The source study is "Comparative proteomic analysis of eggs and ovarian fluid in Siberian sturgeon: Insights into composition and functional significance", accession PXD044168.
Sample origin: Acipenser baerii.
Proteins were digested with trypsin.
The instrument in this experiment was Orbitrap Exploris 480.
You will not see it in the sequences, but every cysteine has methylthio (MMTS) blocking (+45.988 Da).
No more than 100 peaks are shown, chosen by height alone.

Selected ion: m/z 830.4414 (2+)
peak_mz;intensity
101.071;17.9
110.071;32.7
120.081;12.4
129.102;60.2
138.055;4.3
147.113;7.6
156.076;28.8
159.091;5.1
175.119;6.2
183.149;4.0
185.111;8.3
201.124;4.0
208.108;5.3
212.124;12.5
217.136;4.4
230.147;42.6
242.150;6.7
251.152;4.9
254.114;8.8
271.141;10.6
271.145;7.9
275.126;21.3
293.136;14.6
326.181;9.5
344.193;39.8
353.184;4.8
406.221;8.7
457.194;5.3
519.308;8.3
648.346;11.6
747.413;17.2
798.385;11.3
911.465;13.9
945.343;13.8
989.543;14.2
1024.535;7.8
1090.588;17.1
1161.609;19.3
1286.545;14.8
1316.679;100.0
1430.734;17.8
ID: TKNPETEIVEILHH (prob. 99%)
Modified residues: none
Chemical formula: C73H118N20O24
Bond coverage: 10 of 13
Cleavage: one end was not made by the enzyme
Peak labels:
ion	m/z
y11	1316.679
b2	230.147
b3	344.193
Imm-H	110.071
y1	156.076
y2-18	275.126
y12	1430.734
y6	747.413
y9	1090.588
y2	293.136
y8	989.543
y5	648.346
b3-18	326.181
y3	406.221
y4	519.308
PETE internal	457.194
LH internal	251.152